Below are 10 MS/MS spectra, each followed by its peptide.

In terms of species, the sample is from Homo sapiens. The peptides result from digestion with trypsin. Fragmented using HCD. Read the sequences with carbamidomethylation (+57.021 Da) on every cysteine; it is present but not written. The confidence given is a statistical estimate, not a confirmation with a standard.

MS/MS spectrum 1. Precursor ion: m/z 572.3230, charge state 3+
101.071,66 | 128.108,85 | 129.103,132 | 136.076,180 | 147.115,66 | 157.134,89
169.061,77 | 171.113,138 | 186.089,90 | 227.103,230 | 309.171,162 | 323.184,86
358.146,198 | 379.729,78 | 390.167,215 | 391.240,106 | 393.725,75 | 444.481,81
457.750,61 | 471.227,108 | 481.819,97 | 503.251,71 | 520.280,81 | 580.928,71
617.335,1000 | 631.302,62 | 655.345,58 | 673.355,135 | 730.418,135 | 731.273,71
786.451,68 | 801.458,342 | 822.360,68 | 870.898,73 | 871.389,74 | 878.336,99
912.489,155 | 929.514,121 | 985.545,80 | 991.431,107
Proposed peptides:
#1 (ac)-LKPEYLQALPEMLK (prob. 0.99)
Mods: acetylation on the N-terminus; Precursor error: +5.6 ppm; Matched intensity: 74%; Species: Homo sapiens
Matched peaks:
101.071,66 (Imm-Q) | 128.108,85 (a1) | 129.103,132 (y1-H2O) | 136.076,180 (Imm-Y) | 147.115,66 (y1) | 157.134,89 (?)
169.061,77 (?) | 171.113,138 (?) | 186.089,90 (?) | 227.103,230 (internal-PE) | 309.171,162 (y5(2+)) | 323.184,86 (?)
358.146,198 (internal-PEM) | 379.729,78 (?) | 390.167,215 (internal-PEY) | 391.240,106 (y3) | 393.725,75 (b6(2+)) | 444.481,81 (?)
457.750,61 (b7(2+)) | 471.227,108 (internal-LPEM) | 481.819,97 (?) | 503.251,71 (y4-NH3) | 520.280,81 (y4) | 580.928,71 (?)
617.335,1000 (y5) | 631.302,62 (?) | 655.345,58 (b5-H2O) | 673.355,135 (b5) | 730.418,135 (y6) | 731.273,71 (?)
786.451,68 (b6) | 801.458,342 (y7) | 822.360,68 (?) | 870.898,73 (?) | 871.389,74 (?) | 878.336,99 (?)
912.489,155 (y8-NH3) | 929.514,121 (y8) | 985.545,80 (b8) | 991.431,107 (?)

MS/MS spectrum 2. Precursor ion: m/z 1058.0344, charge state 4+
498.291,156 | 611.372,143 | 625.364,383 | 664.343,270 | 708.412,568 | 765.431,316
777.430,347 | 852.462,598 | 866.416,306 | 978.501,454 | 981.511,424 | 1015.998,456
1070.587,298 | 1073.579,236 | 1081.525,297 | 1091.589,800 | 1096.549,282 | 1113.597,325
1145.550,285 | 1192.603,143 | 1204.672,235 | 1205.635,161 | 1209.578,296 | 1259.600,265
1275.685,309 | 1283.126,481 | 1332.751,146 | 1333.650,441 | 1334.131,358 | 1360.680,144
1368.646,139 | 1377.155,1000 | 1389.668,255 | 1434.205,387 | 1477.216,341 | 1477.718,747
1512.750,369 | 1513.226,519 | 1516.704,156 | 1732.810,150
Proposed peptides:
#1 KYSVWIGGSILASLSTFQQMWISKQEYDESGPSIVHR as its M+1 isotope (prob. 0.90)
Mods: none; Matched intensity: 77%
Matched peaks:
498.291,156 (?) | 611.372,143 (y5) | 625.364,383 (?) | 664.343,270 (b5) | 708.412,568 (y6) | 765.431,316 (y7)
777.430,347 (b6) | 852.462,598 (y8) | 866.416,306 (y15(2+)) | 978.501,454 (b9) | 981.511,424 (y9) | 1015.998,456 (y17(2+))
1070.587,298 (?) | 1073.579,236 (b10-H2O) | 1081.525,297 (y18(2+)) | 1091.589,800 (b10) | 1096.549,282 (y10) | 1113.597,325 (?)
1145.550,285 (y19(2+)) | 1192.603,143 (b21(2+)) | 1204.672,235 (b11) | 1205.635,161 (?) | 1209.578,296 (y20(2+)) | 1259.600,265 (y11)
1275.685,309 (b12) | 1283.126,481 (y21(2+)) | 1332.751,146 (?) | 1333.650,441 (y22(2+)) | 1334.131,358 (?) | 1360.680,144 (?)
1368.646,139 (y23-NH3(2+)) | 1377.155,1000 (y23(2+)) | 1389.668,255 (?) | 1434.205,387 (?) | 1477.216,341 (y25(2+)) | 1477.718,747 (y25(2+)+i)
1512.750,369 (y26(2+)) | 1513.226,519 (?) | 1516.704,156 (y13) | 1732.810,150 (?)

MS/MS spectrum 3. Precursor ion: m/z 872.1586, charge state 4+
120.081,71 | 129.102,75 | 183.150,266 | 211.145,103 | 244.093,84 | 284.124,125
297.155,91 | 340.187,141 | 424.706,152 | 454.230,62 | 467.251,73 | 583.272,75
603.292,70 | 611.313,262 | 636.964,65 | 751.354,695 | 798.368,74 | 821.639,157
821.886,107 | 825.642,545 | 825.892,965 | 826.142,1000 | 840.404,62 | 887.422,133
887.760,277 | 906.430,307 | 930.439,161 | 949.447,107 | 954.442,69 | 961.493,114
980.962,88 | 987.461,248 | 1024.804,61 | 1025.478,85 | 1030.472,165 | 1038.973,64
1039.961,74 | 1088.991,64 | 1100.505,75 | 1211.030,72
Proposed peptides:
#1 DAPLENEGPGIQLEDGGDGREDAPLRMEWYR (prob. 0.90)
Mods: none; Precursor error: +2.8 ppm; Matched intensity: 61%; Species: Homo sapiens
Matched peaks:
120.081,71 (?) | 129.102,75 (?) | 183.150,266 (?) | 211.145,103 (?) | 244.093,84 (?) | 284.124,125 (b3)
297.155,91 (?) | 340.187,141 (internal-PLE) | 424.706,152 (?) | 454.230,62 (internal-PLEN) | 467.251,73 (?) | 583.272,75 (internal-PLENE)
603.292,70 (?) | 611.313,262 (y9(2+)) | 636.964,65 (?) | 751.354,695 (?) | 798.368,74 (y20(3+)) | 821.639,157 (?)
821.886,107 (?) | 825.642,545 (y29(4+)) | 825.892,965 (y29(4+)+i) | 826.142,1000 (y29(4+)+2i) | 840.404,62 (?) | 887.422,133 (y23(3+))
887.760,277 (y23(3+)+i) | 906.430,307 (y24(3+)) | 930.439,161 (?) | 949.447,107 (y25(3+)) | 954.442,69 (y16(2+)) | 961.493,114 (?)
980.962,88 (?) | 987.461,248 (y26(3+)) | 1024.804,61 (?) | 1025.478,85 (?) | 1030.472,165 (y27(3+)) | 1038.973,64 (?)
1039.961,74 (?) | 1088.991,64 (?) | 1100.505,75 (?) | 1211.030,72 (?)

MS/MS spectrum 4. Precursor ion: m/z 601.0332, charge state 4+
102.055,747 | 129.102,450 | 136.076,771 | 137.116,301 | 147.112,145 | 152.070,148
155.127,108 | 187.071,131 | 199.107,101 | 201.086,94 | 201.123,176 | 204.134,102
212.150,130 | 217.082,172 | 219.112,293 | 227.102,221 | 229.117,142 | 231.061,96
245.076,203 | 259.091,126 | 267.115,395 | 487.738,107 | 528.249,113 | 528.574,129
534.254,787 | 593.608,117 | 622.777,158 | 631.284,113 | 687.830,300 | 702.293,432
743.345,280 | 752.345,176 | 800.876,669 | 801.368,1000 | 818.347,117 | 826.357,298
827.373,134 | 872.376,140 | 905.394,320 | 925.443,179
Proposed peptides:
#1 KEGEEEVPEIQEKEEQEEGR (prob. 0.90)
Mods: none; Precursor error: +4.5 ppm; Matched intensity: 44%; Species: Homo sapiens
Matched peaks:
102.055,747 (Imm-E) | 129.102,450 (?) | 136.076,771 (?) | 137.116,301 (?) | 147.112,145 (?) | 152.070,148 (?)
155.127,108 (?) | 187.071,131 (?) | 199.107,101 (?) | 201.086,94 (?) | 201.123,176 (?) | 204.134,102 (?)
212.150,130 (?) | 217.082,172 (?) | 219.112,293 (?) | 227.102,221 (?) | 229.117,142 (?) | 231.061,96 (?)
245.076,203 (?) | 259.091,126 (?) | 267.115,395 (?) | 487.738,107 (?) | 528.249,113 (?) | 528.574,129 (?)
534.254,787 (y13(3+)) | 593.608,117 (?) | 622.777,158 (y10-NH3(2+)) | 631.284,113 (y10(2+)) | 687.830,300 (y11(2+)) | 702.293,432 (b6)
743.345,280 (y12-H2O(2+)) | 752.345,176 (y12(2+)) | 800.876,669 (y13(2+)) | 801.368,1000 (b7) | 818.347,117 (?) | 826.357,298 (?)
827.373,134 (?) | 872.376,140 (?) | 905.394,320 (?) | 925.443,179 (?)

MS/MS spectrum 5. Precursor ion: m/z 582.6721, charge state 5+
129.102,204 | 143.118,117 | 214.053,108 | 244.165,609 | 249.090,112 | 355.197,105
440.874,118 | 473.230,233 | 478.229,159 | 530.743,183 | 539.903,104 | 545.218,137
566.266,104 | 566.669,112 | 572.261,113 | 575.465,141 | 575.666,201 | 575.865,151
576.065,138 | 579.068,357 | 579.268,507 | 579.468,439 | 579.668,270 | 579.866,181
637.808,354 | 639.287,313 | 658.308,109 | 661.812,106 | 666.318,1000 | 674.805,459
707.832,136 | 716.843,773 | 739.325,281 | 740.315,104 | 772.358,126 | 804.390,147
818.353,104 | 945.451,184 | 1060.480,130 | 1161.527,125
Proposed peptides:
#1 TM(ox)KDQALKDDDAETGLTDGEEKEEPK (prob. 0.90)
Mods: oxidation on M2; Precursor error: +3.8 ppm; Matched intensity: 80%; Species: Homo sapiens
Matched peaks:
129.102,204 (y1-H2O) | 143.118,117 (?) | 214.053,108 (?) | 244.165,609 (y2) | 249.090,112 (b2) | 355.197,105 (y3-H2O)
440.874,118 (?) | 473.230,233 (y8(2+)) | 478.229,159 (y13(3+)) | 530.743,183 (y9(2+)) | 539.903,104 (?) | 545.218,137 (?)
566.266,104 (?) | 566.669,112 (?) | 572.261,113 (y10-H2O(2+)) | 575.465,141 (?) | 575.666,201 (?) | 575.865,151 (?)
576.065,138 (?) | 579.068,357 (parent-H2O(5+)) | 579.268,507 (parent-NH3(5+)) | 579.468,439 (parent-NH3(5+)+i) | 579.668,270 (parent-NH3(5+)+2i) | 579.866,181 (parent-NH3(5+)+3i)
637.808,354 (y11(2+)) | 639.287,313 (b11(2+)) | 658.308,109 (?) | 661.812,106 (?) | 666.318,1000 (y12(2+)) | 674.805,459 (b12(2+))
707.832,136 (y13-H2O(2+)) | 716.843,773 (y13(2+)) | 739.325,281 (b13(2+)) | 740.315,104 (?) | 772.358,126 (y14-H2O(2+)) | 804.390,147 (b7)
818.353,104 (?) | 945.451,184 (y8) | 1060.480,130 (y9) | 1161.527,125 (y10)

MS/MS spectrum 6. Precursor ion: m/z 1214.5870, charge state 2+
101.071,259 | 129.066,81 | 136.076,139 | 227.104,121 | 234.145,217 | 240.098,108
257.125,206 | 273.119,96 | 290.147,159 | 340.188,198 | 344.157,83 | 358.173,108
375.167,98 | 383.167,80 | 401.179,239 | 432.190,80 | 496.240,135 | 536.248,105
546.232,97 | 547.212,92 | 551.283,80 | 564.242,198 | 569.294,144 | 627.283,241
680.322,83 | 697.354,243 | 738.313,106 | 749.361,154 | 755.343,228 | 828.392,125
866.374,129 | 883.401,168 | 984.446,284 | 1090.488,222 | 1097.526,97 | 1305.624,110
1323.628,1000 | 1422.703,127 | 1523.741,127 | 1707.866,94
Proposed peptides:
#1 GSQQYR(cit)ALTVPELTQQMFDSK (prob. 0.99)
Mods: citrullination on R6; Precursor error: -6.0 ppm; Matched intensity: 82%
Matched peaks:
101.071,259 (Imm-Q) | 129.066,81 (?) | 136.076,139 (Imm-Y) | 227.104,121 (internal-PE) | 234.145,217 (y2) | 240.098,108 (?)
257.125,206 (internal-QQ) | 273.119,96 (b3) | 290.147,159 (?) | 340.188,198 (internal-PEL) | 344.157,83 (internal-SQQ) | 358.173,108 (internal-TQQ)
375.167,98 (?) | 383.167,80 (b4-H2O) | 401.179,239 (b4) | 432.190,80 (?) | 496.240,135 (y4) | 536.248,105 (a5)
546.232,97 (b5-H2O) | 547.212,92 (b5-NH3) | 551.283,80 (?) | 564.242,198 (b5) | 569.294,144 (internal-PELTQ) | 627.283,241 (y5)
680.322,83 (?) | 697.354,243 (internal-PELTQQ) | 738.313,106 (y6-NH3) | 749.361,154 (?) | 755.343,228 (y6) | 828.392,125 (?)
866.374,129 (y7-NH3) | 883.401,168 (y7) | 984.446,284 (y8) | 1090.488,222 (?) | 1097.526,97 (y9) | 1305.624,110 (y11-H2O)
1323.628,1000 (y11) | 1422.703,127 (y12) | 1523.741,127 (y13) | 1707.866,94 (y15)

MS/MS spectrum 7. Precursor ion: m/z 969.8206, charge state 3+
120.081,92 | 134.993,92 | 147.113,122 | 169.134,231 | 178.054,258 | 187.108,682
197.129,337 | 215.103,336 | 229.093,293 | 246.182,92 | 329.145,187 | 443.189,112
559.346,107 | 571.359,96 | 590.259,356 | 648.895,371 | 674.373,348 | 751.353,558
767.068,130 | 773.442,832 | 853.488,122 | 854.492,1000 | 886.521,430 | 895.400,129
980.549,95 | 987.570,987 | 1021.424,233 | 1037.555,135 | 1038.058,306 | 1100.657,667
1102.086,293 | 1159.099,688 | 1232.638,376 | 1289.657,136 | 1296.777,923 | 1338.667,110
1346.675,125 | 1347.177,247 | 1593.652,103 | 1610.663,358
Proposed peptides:
#1 DVNNFDQDFTREEPVLTLVDEAIVK as its M+1 isotope (prob. 0.90)
Mods: none; Matched intensity: 76%; Species: Homo sapiens
Matched peaks:
120.081,92 (Imm-F) | 134.993,92 (?) | 147.113,122 (y1) | 169.134,231 (internal-PV-CO) | 178.054,258 (?) | 187.108,682 (a2)
197.129,337 (internal-PV) | 215.103,336 (b2) | 229.093,293 (internal-NN) | 246.182,92 (y2) | 329.145,187 (b3) | 443.189,112 (b4)
559.346,107 (y5) | 571.359,96 (?) | 590.259,356 (b5) | 648.895,371 (y12(2+)) | 674.373,348 (y6) | 751.353,558 (?)
767.068,130 (?) | 773.442,832 (y7) | 853.488,122 (?) | 854.492,1000 (?) | 886.521,430 (y8) | 895.400,129 (?)
980.549,95 (?) | 987.570,987 (y9) | 1021.424,233 (?) | 1037.555,135 (y18(2+)) | 1038.058,306 (y18(2+)+i) | 1100.657,667 (y10)
1102.086,293 (?) | 1159.099,688 (y20(2+)) | 1232.638,376 (y21(2+)) | 1289.657,136 (y22(2+)) | 1296.777,923 (y12) | 1338.667,110 (?)
1346.675,125 (y23(2+)) | 1347.177,247 (y23(2+)+i) | 1593.652,103 (b13-NH3) | 1610.663,358 (b13)

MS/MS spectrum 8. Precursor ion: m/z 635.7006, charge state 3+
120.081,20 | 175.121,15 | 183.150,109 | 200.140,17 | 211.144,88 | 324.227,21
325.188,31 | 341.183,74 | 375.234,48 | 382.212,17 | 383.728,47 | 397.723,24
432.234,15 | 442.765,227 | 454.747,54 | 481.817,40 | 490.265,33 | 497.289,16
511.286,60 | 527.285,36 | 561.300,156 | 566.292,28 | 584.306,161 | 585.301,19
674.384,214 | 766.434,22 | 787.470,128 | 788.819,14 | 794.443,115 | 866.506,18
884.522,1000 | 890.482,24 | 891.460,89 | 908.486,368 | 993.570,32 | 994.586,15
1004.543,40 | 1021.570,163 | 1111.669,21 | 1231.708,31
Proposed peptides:
#1 (ac)-KEGGLGPLNIPLLADVTR (prob. 0.99)
Mods: acetylation on the N-terminus; Precursor error: +3.6 ppm; Matched intensity: 93%; Species: Homo sapiens
Matched peaks:
120.081,20 (?) | 175.121,15 (y1) | 183.150,109 (internal-PL-CO) | 200.140,17 (?) | 211.144,88 (internal-PL) | 324.227,21 (internal-IPL)
325.188,31 (internal-PLN) | 341.183,74 (b7(2+)) | 375.234,48 (y3) | 382.212,17 (internal-GPLN) | 383.728,47 (?) | 397.723,24 (b8(2+))
432.234,15 (?) | 442.765,227 (y8(2+)) | 454.747,54 (b9(2+)) | 481.817,40 (?) | 490.265,33 (y4) | 497.289,16 (?)
511.286,60 (b10(2+)) | 527.285,36 (b5) | 561.300,156 (y5) | 566.292,28 (b6-H2O) | 584.306,161 (b6) | 585.301,19 (?)
674.384,214 (y6) | 766.434,22 (?) | 787.470,128 (y7) | 788.819,14 (?) | 794.443,115 (b8) | 866.506,18 (y8-H2O)
884.522,1000 (y8) | 890.482,24 (b9-H2O) | 891.460,89 (b9-NH3) | 908.486,368 (b9) | 993.570,32 (a10) | 994.586,15 (?)
1004.543,40 (b10-NH3) | 1021.570,163 (b10) | 1111.669,21 (?) | 1231.708,31 (b12)

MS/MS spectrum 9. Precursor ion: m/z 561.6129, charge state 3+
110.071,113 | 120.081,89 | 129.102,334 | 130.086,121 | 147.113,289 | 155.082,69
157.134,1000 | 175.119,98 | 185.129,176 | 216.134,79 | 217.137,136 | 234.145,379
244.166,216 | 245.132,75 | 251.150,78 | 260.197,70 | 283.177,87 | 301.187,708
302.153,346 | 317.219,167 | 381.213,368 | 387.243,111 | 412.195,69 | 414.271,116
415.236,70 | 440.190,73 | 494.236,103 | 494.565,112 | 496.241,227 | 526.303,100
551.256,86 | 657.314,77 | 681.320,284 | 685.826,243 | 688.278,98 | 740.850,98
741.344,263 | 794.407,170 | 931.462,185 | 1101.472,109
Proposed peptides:
#1 AIQGGTSHHLGQN(deam)FSK (prob. 0.98)
Mods: deamidation on N13; Precursor error: -0.2 ppm; Matched intensity: 60%; Species: Homo sapiens
Matched peaks:
110.071,113 (Imm-H) | 120.081,89 (Imm-F) | 129.102,334 (y1-H2O) | 130.086,121 (y1-NH3) | 147.113,289 (y1) | 155.082,69 (?)
157.134,1000 (a2) | 175.119,98 (?) | 185.129,176 (b2) | 216.134,79 (y2-H2O) | 217.137,136 (?) | 234.145,379 (y2)
244.166,216 (?) | 245.132,75 (?) | 251.150,78 (internal-HL) | 260.197,70 (?) | 283.177,87 (?) | 301.187,708 (?)
302.153,346 (?) | 317.219,167 (?) | 381.213,368 (y3) | 387.243,111 (?) | 412.195,69 (?) | 414.271,116 (?)
415.236,70 (?) | 440.190,73 (?) | 494.236,103 (?) | 494.565,112 (?) | 496.241,227 (y4) | 526.303,100 (?)
551.256,86 (?) | 657.314,77 (y12(2+)) | 681.320,284 (y6) | 685.826,243 (y13(2+)) | 688.278,98 (?) | 740.850,98 (y14-H2O(2+))
741.344,263 (y14-NH3(2+)) | 794.407,170 (y7) | 931.462,185 (y8) | 1101.472,109 (?)

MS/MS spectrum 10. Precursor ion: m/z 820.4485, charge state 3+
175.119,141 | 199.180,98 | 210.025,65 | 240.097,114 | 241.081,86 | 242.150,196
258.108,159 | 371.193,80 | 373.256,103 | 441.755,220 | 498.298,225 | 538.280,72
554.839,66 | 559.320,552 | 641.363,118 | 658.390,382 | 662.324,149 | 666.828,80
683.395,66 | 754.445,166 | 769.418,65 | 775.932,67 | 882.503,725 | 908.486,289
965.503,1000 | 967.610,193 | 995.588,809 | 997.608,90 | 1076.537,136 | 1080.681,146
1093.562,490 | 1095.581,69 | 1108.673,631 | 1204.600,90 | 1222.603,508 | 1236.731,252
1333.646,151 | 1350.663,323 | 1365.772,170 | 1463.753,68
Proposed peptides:
#1 LLREELQLLQEQGSYVGEVVR as its M+1 isotope (prob. 0.90)
Mods: none; Matched intensity: 92%; Species: Homo sapiens
Matched peaks:
175.119,141 (y1) | 199.180,98 (a2) | 210.025,65 (?) | 240.097,114 (internal-QE-H2O) | 241.081,86 (?) | 242.150,196 (internal-LQ)
258.108,159 (internal-QE) | 371.193,80 (internal-ELQ) | 373.256,103 (y3) | 441.755,220 (b7(2+)) | 498.298,225 (b8(2+)) | 538.280,72 (y10-H2O(2+))
554.839,66 (b9(2+)) | 559.320,552 (y5) | 641.363,118 (b5) | 658.390,382 (y6) | 662.324,149 (?) | 666.828,80 (y12-H2O(2+))
683.395,66 (b11(2+)) | 754.445,166 (b6) | 769.418,65 (?) | 775.932,67 (b13(2+)) | 882.503,725 (b7) | 908.486,289 (y8)
965.503,1000 (y9) | 967.610,193 (?) | 995.588,809 (b8) | 997.608,90 (?) | 1076.537,136 (y10-NH3) | 1080.681,146 (a9)
1093.562,490 (y10) | 1095.581,69 (?) | 1108.673,631 (b9) | 1204.600,90 (y11-H2O) | 1222.603,508 (y11) | 1236.731,252 (b10)
1333.646,151 (y12-NH3) | 1350.663,323 (y12) | 1365.772,170 (b11) | 1463.753,68 (y13)